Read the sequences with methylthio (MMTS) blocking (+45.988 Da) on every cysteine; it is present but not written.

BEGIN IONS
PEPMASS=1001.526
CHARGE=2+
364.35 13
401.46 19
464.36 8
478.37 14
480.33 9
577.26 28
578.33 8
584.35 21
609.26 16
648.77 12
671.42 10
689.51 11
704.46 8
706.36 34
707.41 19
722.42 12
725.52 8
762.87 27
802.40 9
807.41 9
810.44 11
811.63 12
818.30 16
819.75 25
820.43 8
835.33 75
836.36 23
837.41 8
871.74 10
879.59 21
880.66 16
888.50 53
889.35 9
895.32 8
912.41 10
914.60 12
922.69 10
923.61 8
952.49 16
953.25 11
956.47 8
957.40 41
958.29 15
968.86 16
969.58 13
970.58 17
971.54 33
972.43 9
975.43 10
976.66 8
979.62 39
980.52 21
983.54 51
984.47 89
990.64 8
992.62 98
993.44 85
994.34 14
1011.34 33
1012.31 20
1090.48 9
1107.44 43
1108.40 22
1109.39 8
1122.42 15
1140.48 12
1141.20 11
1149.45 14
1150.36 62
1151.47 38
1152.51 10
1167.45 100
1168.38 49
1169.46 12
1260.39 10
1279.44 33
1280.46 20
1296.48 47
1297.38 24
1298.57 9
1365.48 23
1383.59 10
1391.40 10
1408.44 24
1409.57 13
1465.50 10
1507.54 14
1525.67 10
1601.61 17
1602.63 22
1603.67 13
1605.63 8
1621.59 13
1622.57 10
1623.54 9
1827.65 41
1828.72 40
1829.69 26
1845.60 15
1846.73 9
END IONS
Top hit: LIHNVEEPTGGIANRPER
Conf.: confident, 99%
Alternative assignments: none
Molecular formula: C85H140N28O28
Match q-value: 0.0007
Source protein: PDZ domain-containing protein (BEMITA_LOCUS6348, A0A9P0A9Y2)
Neutral mass: 2001.037 Da
Fragment annotation: 671.42 y5 | 912.41 y8 | 969.58 y9 | 1167.45 y11 | 584.35 y11++ | 1296.48 y12 | 648.77 y12++ | 762.87 y14++ | 819.75 y15++ | 888.50 y16++ | 364.35 b3 | 478.37 b4 | 577.26 b5 | 706.36 b6 | 835.33 b7 | 1090.48 b10 | 1260.39 b12 | 1601.61 b15 | 1827.65 b17 | 725.52 y6-NH3 | 895.32 y8-NH3 | 1149.45 y11-H2O | 704.46 y13-H2O++ | 818.30 b7-NH3 | 807.41 a7 | 992.62 parent-H2O++ | 578.33 b5 iso1 | 707.41 b6 iso1 | 836.36 b7 iso1 | 1168.38 y11 iso1 | 1297.38 y12 iso1 | 1828.72 b17 iso1

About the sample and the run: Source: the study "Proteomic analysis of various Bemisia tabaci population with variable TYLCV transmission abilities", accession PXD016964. Sample source (organism): Bemisia tabaci. Sample details: material: whole adult insects; medium: cotton seedlings. Digestion was done with trypsin. Acquisition was done on LTQ Orbitrap Velos. Fragment tolerance: 0.5 m/z.